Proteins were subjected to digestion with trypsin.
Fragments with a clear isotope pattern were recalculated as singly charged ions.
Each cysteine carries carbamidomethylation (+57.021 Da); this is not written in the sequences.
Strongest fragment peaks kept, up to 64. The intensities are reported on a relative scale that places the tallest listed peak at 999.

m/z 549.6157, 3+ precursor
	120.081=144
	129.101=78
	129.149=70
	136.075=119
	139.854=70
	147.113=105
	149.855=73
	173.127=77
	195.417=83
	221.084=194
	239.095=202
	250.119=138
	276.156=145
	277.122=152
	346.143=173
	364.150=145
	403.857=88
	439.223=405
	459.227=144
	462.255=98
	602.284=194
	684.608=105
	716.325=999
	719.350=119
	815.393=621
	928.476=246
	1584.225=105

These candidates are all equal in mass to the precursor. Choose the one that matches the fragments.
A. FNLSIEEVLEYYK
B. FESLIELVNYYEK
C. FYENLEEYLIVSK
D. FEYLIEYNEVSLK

Answer: B

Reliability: 99%
Explained peaks: 716.325: y5+, 815.393: y6+, 439.223: y3+, 928.476: y7+, 602.284: y4+, 346.143: b3-H2O+, 277.122: b2+, 276.156: y2+, 364.150: b3+, 459.227: b4-H2O+, 120.081: imm. F, 136.075: imm. Y, 719.350: b6+, 147.113: y1+, 129.101: y1-H2O+